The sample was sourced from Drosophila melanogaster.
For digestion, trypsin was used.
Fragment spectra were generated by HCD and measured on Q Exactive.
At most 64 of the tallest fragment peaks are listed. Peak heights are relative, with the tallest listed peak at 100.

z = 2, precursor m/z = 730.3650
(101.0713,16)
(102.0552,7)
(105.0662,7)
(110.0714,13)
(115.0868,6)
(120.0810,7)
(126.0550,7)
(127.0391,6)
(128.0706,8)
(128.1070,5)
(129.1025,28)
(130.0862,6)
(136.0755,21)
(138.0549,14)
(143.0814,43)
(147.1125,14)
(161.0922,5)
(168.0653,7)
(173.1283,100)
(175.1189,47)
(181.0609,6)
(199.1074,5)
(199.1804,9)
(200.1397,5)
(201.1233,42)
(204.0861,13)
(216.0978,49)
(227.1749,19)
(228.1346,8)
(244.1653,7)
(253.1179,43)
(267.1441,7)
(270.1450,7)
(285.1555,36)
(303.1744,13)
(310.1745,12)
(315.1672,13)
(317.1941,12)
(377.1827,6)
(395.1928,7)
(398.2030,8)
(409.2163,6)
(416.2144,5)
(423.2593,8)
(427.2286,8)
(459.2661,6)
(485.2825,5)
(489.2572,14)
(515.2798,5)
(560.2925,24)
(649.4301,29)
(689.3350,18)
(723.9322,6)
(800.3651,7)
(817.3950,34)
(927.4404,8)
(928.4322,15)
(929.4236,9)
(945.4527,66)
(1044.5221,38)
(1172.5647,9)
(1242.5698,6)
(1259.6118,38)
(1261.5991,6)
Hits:
1) TVSQVQQEAWQR [99%]
Modifications: none
Precursor error: -4.2 ppm
Residues the ladder does not order: T1-V2, S3-Q4
Labelled peaks: 101.0713 -> Q immonium; 102.0552 -> E immonium; 173.1283 -> a2; 175.1189 -> y1; 200.1397 -> QV-28 internal; 201.1233 -> b2; 216.0978 -> SQ internal; 228.1346 -> QV internal; 270.1450 -> b3-18; 303.1744 -> y2; 315.1672 -> VSQ internal; 398.2030 -> b4-18; 416.2144 -> b4; 489.2572 -> y3; 515.2798 -> b5; 560.2925 -> y4; 689.3350 -> y5; 800.3651 -> y6-17; 817.3950 -> y6; 927.4404 -> y7-18; 928.4322 -> y7-17; 945.4527 -> y7; 1044.5221 -> y8; 1259.6118 -> y10